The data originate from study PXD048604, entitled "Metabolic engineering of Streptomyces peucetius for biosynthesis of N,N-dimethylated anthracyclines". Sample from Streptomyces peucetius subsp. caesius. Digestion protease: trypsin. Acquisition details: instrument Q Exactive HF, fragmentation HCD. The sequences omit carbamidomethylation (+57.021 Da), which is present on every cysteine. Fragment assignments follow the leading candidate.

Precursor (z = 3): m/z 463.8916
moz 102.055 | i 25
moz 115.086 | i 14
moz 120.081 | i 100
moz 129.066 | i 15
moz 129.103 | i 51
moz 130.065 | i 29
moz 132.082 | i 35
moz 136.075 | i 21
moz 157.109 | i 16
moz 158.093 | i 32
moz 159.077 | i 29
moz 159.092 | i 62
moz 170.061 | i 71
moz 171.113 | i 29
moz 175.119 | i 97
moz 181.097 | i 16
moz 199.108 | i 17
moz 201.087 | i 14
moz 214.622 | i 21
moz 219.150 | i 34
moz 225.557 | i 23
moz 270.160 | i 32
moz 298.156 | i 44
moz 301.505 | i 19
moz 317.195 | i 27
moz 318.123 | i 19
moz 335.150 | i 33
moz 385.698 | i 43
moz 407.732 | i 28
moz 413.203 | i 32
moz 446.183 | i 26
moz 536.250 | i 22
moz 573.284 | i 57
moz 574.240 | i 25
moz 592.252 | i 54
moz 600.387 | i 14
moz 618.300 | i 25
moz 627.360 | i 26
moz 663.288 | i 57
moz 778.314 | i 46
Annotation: 102.055 is immonium E; 157.109 is y1-H2O; 158.093 is b2(2+); 159.092 is immonium W; 175.119 is y1; 298.156 is b2-NH3; 318.123 is y2-NH3; 335.150 is y2; 413.203 is int. PTVD; 446.183 is y3-NH3; 574.240 is y4-H2O; 592.252 is y4; 663.288 is y5; 778.314 is y6
Possible peptides:
1. WKPTVDAEQCR (firm, 99%)
Mods: only the fixed ones | Calculated mass: 1388.6507 Da | Mass error: +1.6 ppm | Share of listed intensity explained: 41% | Bond coverage: 6 of 10 | Neutral mass: 1388.653 Da | Order taken from the database: W1-K2, P3-V5, E8-Q9